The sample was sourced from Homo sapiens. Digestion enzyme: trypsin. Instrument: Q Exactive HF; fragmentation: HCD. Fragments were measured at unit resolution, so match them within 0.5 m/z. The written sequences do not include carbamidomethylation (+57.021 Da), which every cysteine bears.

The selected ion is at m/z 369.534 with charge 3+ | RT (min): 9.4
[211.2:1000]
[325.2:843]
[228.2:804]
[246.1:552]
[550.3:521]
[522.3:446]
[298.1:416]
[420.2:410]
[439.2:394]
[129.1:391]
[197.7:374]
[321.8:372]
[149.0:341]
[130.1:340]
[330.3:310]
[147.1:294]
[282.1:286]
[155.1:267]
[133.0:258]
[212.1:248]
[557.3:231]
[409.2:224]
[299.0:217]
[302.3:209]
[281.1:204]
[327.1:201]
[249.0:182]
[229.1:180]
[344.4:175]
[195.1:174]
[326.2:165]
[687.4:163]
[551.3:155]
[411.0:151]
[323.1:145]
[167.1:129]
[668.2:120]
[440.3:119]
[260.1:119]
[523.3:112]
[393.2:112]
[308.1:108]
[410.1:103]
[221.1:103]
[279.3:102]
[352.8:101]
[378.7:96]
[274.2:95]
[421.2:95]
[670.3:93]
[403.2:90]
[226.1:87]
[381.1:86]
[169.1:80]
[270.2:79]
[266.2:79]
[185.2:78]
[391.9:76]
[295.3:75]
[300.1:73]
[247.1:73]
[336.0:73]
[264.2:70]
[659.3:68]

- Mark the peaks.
  147.1 [y1 +K], 260.1 [y2 +L], 420.2 [y3 +C], 557.3 [y4 +H], 279.3 [y4++], 391.9 [y6++ +PQ], 228.2 [b2 +AR], 325.2 [b3 +P], 550.3 [b5 +PQ], 687.4 [b6 +H], 344.4 [b6++], 129.1 [y1-H2O], 403.2 [y3-NH3], 270.2 [y4-H2O++], 421.2 [y3 isotope], 551.3 [b5 isotope]

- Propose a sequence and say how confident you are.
  ARPPQHCLK
Estimated confidence: very high, 99%

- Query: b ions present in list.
  b2, b3, b5 and b6.

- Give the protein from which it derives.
  Phospholipid phosphatase 2 (PLPP2, O43688), residues 249 to 257.

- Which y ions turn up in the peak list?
  y1, y2, y3, y4 and y6.

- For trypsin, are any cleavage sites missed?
  No missed sites.